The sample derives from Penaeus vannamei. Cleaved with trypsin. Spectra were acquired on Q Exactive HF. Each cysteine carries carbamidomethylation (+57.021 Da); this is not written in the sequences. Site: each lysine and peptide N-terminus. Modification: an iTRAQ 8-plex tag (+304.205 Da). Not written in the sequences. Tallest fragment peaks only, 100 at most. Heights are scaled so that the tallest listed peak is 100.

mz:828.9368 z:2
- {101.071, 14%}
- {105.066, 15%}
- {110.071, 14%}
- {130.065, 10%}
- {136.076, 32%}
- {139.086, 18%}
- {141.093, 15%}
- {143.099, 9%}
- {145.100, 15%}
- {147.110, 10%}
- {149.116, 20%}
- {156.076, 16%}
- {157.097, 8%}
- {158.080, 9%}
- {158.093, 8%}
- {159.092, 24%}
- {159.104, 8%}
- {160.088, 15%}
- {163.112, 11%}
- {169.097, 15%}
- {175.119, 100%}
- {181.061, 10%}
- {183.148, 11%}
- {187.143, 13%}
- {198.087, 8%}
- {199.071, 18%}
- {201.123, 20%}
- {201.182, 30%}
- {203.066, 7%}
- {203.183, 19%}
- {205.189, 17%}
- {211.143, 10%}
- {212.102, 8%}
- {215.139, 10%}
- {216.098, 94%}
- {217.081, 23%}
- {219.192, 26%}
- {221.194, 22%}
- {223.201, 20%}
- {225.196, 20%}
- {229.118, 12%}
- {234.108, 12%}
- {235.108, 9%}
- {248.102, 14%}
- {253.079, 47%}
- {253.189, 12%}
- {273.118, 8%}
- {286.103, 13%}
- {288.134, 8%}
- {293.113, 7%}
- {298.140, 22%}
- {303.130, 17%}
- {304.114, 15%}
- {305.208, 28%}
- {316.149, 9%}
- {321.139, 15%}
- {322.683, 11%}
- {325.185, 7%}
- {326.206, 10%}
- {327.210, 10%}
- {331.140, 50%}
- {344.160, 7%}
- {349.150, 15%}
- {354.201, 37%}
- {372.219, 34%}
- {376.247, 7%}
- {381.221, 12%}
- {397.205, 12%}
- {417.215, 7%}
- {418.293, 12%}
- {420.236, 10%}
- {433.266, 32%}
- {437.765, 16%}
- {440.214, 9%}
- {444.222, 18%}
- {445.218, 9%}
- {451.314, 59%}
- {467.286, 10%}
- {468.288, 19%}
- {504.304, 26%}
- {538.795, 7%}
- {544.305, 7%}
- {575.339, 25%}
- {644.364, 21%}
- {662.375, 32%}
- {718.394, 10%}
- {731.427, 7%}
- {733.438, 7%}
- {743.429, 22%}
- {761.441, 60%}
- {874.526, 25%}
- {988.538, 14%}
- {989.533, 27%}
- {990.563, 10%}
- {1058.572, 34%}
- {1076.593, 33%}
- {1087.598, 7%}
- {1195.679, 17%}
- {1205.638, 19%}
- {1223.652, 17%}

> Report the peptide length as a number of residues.
Length: 13 residues.

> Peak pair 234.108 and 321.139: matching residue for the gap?
Peak-to-peak difference 87.031; matches serine (S), residue mass 87.032.

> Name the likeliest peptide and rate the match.
QAASVIDSFISQS
Confidence in the match: 0.99

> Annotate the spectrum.
Q immonium (101.07) | y2-H2O (216.10) | y2-NH3 (217.08) | y2 (234.11) | int IDS-H2O (298.14) | y3-H2O (303.13) | y3-NH3 (304.11) | intact tag (305.21) | int IDS (316.15) | y3 (321.14) | b1 (433.27) | b2 (504.30) | b3 (575.34) | b4-H2O (644.36) | b4 (662.38) | b5-H2O (743.43) | b5 (761.44) | b6 (874.53) | b8-H2O (1058.57) | b8 (1076.59) | b9-H2O (1205.64) | b9 (1223.65)

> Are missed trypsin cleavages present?
No missed cleavages.